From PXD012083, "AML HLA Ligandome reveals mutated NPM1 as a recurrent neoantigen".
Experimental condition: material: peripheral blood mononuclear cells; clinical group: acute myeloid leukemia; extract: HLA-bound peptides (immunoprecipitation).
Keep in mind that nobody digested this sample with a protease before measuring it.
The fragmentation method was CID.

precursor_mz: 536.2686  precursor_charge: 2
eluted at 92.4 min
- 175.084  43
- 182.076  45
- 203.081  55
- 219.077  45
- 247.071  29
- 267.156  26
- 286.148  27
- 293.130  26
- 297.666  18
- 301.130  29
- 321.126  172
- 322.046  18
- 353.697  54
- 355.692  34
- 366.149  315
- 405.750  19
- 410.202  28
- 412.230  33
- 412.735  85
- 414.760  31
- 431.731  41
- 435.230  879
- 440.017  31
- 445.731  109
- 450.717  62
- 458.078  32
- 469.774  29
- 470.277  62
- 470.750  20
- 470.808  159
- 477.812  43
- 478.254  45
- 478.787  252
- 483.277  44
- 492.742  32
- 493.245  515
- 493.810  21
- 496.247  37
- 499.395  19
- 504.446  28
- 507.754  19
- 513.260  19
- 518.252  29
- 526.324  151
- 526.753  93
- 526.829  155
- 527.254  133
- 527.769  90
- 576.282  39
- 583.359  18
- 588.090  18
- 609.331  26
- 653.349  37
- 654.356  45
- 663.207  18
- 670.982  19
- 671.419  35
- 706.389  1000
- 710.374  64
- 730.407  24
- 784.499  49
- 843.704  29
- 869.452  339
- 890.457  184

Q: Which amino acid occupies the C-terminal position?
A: Tyrosine, symbol Y.

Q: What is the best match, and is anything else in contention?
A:
1) AMYPIRSAY (prob. 0.99)

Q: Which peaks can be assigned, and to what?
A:
* 496.247 = y4
* 609.331 = y5 +I
* 706.389 = y6 +P
* 353.697 = y6++
* 869.452 = y7 +Y
* 435.230 = y7++
* 203.081 = b2 +AM
* 366.149 = b3 +Y
* 576.282 = b5 +PI
* 890.457 = b8 +RSA
* 445.731 = b8++

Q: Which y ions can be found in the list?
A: y4, y5, y6 and y7.

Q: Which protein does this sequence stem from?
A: Protein FAM168A (FAM168A, Q92567), residues 133 to 141.